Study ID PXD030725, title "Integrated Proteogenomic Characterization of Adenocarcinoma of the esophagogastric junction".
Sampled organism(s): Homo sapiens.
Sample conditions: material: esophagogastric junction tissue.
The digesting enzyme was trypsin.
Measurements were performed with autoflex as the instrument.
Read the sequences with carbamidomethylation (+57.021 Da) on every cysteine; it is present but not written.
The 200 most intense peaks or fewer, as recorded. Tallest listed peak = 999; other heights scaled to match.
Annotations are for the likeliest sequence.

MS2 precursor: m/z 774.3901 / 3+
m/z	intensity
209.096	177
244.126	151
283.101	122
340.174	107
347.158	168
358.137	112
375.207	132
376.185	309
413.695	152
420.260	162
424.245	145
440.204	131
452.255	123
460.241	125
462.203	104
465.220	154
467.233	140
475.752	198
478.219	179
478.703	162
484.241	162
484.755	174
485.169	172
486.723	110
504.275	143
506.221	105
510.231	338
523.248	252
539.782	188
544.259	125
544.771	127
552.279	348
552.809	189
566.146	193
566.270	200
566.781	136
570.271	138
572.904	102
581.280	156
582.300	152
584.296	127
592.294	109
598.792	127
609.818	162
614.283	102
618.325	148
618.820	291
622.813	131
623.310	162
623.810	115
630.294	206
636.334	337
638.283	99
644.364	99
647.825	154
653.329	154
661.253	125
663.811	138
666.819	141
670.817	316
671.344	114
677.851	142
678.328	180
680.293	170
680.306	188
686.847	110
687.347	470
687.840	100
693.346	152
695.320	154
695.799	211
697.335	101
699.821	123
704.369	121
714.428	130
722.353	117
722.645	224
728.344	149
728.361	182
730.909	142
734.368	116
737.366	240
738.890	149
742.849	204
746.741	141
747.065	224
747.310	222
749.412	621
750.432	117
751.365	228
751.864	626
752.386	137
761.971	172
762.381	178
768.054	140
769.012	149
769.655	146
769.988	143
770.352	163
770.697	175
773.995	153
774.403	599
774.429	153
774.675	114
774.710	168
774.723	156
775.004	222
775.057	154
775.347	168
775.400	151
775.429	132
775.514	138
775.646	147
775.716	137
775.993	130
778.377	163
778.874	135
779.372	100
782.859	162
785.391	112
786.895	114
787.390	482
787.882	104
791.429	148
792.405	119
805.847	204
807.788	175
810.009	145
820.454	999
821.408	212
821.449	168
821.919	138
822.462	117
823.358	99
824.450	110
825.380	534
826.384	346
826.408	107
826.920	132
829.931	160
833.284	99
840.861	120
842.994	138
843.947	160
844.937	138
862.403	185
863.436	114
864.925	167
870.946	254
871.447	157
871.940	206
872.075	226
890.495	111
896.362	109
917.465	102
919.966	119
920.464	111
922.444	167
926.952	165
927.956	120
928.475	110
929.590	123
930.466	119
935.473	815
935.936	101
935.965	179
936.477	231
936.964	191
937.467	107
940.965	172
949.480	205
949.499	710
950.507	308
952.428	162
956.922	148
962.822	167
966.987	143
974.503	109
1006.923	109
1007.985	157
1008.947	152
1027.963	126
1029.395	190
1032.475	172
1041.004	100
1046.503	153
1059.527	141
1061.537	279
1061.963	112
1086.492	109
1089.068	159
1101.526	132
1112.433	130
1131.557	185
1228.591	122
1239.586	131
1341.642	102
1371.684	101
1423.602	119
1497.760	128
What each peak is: 244.126 [y2-17] | 375.207 [y6^2] | 376.185 [y3] | 452.255 [b4] | 506.221 [y4-17] | 523.248 [y4] | 566.270 [b10^2] | 581.280 [b5] | 618.325 [y5-18] | 622.813 [b11^2] | 623.310 [b11^2 iso1] | 623.810 [b11^2 iso2] | 636.334 [y5] | 677.851 [b12-18^2] | 678.328 [b12-17^2] | 686.847 [b12^2] | 742.849 [b13-17^2] | 749.412 [y6] | 751.365 [b13^2] | 778.377 [b14-17^2] | 778.874 [b14-17^2 iso1] | 779.372 [b14-17^2 iso2] | 786.895 [b14^2] | 820.454 [y7] | 870.946 [y15^2] | 871.447 [y15^2 iso1] | 871.940 [y15^2 iso2] | 926.952 [y16-17^2] | 935.473 [y16^2] | 949.499 [y8] | 950.507 [y8 iso1] | 1059.527 [y9-18] | 1131.557 [b10]
Sequence: ID[-18.0106]QLEGDHQLIQEALIFDNK, probability 0.35
Neutral mass: 2320.148 Da